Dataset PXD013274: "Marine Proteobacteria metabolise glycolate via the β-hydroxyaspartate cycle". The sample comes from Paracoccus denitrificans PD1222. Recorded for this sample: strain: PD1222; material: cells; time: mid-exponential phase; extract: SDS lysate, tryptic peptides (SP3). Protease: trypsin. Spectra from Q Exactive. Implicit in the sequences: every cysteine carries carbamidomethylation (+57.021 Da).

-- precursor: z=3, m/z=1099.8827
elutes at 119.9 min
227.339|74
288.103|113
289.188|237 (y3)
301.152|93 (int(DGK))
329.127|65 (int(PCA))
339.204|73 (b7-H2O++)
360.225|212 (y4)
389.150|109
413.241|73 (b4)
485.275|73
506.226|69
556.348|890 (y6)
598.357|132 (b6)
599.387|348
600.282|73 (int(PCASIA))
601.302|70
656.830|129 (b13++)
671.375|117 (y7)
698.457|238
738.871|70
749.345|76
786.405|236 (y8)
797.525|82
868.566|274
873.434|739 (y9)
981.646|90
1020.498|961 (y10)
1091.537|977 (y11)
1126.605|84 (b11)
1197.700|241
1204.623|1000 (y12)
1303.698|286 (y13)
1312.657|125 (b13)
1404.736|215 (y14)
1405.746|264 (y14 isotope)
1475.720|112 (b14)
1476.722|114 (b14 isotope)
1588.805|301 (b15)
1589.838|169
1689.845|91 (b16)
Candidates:
- IALDGKPCASIADYLTGM[Oxidation]TVLAFSDDPVAAAK, 0.99
Calculated mass: 3296.6309 Da | Precursor error: -1.4 ppm | Intensity explained: 78% | Bond coverage: 18 of 31 | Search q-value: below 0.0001 | Taxon: Paracoccus denitrificans | Precursor neutral mass: 3296.626 Da